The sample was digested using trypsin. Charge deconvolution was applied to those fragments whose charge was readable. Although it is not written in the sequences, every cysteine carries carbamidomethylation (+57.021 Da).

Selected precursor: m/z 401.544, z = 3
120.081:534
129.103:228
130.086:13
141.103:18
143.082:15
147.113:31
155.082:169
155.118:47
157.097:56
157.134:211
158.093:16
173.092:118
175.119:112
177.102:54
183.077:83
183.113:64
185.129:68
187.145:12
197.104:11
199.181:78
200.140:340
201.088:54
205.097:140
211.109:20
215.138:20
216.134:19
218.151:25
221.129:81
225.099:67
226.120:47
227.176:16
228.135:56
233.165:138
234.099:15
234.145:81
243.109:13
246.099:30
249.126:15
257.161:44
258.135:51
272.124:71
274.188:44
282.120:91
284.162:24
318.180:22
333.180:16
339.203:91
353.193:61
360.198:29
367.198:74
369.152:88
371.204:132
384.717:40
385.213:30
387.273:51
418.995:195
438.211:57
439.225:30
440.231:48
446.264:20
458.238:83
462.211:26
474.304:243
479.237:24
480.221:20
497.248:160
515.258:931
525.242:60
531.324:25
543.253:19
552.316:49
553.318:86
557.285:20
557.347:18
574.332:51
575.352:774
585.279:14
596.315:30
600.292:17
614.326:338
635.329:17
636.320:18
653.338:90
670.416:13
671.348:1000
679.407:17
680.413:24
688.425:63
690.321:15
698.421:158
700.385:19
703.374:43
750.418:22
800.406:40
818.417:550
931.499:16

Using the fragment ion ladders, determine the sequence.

Neutral precursor mass: 1201.610 Da, from m/z 401.544 at charge 3+.

y-ion ladder, read starting at the C-terminus, from H2O plus a proton (19.018):
y1 147.113: +128.095 = K
y2 234.145: +87.032 = S
y3 371.204: +137.059 = H
y4 458.238: +87.034 = S
y5 515.258: +57.020 = G
y6 614.326: +99.068 = V
y7 671.348: +57.022 = G
y8 818.417: +147.069 = F
y9 931.499: +113.082 = L/I
Step from the last y ion to MH+: 271.12 = possibly D + R

Starting from a proton (1.007), the b series reads from the N-terminus:
b2 201.088: +200.081 = possibly A + E
b3 272.124: +71.036 = A
b4 385.213: +113.089 = L/I

Together the steps give <gap 200.081>ALFGVGSHSK, with each open stretch written as its mass. I and L are not distinguished.

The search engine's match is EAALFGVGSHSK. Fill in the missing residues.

The gap of 200.081 is EA, calculated 200.080.
The whole peptide comes to 1201.609 Da, against 1201.610 measured.

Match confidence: firm, 99%
Peak assignments:
147.11: y1
234.15: y2
371.20: y3
458.24: y4
515.26: y5
258.14: y5++
614.33: y6
671.35: y7
818.42: y8
931.50: y9
201.09: b2
272.12: b3
385.21: b4
129.10: y1-H2O
130.09: y1-NH3
216.13: y2-H2O
353.19: y3-H2O
177.10: y3-H2O++
497.25: y5-H2O
249.13: y5-H2O++
596.32: y6-H2O
653.34: y7-H2O
800.41: y8-H2O
183.08: b2-H2O
367.20: b4-H2O
173.09: a2
143.08: internal-AA
157.10: internal-GV
157.13: internal-AL-CO
185.13: internal-AL
197.10: internal-SH-CO
205.10: internal-FG
225.10: internal-SH
282.12: internal-GSH
318.18: internal-LFG
369.15: internal-GSHS
120.08: immonium F